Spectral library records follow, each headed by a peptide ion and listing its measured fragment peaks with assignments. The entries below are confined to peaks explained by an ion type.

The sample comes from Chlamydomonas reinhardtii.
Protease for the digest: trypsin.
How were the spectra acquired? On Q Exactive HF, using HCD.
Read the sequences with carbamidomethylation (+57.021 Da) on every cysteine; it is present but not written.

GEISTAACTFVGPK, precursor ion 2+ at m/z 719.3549
120.081  47 = Imm-F, 129.102  41 = y1-18, 147.112  32 = y1, 159.077  33 = a2, 187.072  100 = b2, 244.166  24 = y2
300.155  42 = b3, 301.187  83 = y3, 369.175  19 = b4-18, 400.258  32 = y4, 648.370  33 = y6, 808.397  57 = y7
879.442  93 = y8, 950.476  63 = y9, 1051.516  46 = y10
How sure: 0.99